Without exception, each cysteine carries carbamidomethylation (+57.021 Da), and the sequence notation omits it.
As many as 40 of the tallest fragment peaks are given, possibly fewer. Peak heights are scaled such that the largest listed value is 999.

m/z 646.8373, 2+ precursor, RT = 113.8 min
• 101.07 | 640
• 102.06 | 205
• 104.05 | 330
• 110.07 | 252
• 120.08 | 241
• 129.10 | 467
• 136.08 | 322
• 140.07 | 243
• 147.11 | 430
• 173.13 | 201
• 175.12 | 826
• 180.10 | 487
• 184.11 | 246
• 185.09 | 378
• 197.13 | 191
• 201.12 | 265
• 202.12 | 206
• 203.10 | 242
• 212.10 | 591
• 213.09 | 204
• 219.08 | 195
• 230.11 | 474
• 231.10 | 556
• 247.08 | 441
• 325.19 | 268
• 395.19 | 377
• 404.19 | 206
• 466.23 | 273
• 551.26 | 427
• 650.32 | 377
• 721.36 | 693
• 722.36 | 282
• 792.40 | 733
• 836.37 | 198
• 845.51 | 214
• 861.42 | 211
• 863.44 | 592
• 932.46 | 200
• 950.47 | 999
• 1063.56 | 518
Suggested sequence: QTLSAAAVFNDR
P(correct): 99%
Mods: none; Precursor mass error: +6.2 ppm; Cleavages seen: 9 of 11; Protein match: E3 ubiquitin-protein ligase RNF213 (RNF213, Q63HN8); Organism: Homo sapiens; Order taken from the database: Q1-T2, N10-D11
Peak labels:
y1 175.12
y3 404.19
y4 551.26
y5 650.32
y6 721.36
y7 792.40
y8 863.44
y9 950.47
y10 1063.56
b2 230.11
y9-H2O 932.46
b2-H2O 212.10
b2-NH3 213.09
b3-H2O 325.19
a1 101.07
a2 202.12
int LS-CO 173.13
int LS 201.12
Imm-F 120.08

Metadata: Source species: Homo sapiens. Recorded for this sample: material: cell line; strain: OVKATE. For digestion, trypsin was used. The technique used to fragment the peptides was HCD.